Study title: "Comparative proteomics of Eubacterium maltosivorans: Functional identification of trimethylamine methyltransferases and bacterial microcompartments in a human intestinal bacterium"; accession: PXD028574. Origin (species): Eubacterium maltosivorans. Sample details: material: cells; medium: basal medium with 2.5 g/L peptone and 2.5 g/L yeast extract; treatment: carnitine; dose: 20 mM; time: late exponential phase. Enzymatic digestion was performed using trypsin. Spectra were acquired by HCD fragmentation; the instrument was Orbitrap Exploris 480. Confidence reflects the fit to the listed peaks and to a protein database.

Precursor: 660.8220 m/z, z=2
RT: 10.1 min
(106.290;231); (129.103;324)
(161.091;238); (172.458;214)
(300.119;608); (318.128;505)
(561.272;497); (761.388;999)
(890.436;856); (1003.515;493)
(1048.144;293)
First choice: TSELEVTGNTNR (prob. 0.90)
Elemental formula: C52H89N17O23; Mass error: -1.7 ppm; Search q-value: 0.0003; Protein match: DNA gyrase subunit B (gyrB, A0A4V1GM70); Location: 157-168; Organism: Eubacterium maltosivorans; Precursor neutral mass: 1319.629 Da; Residues the ladder does not order: T1-E3, V6-T7, G8-R12
Peaks accounted for: 161.091 = a2 | 300.119 = b3-H2O | 318.128 = b3 | 561.272 = y5 | 761.388 = y7 | 890.436 = y8 | 1003.515 = y9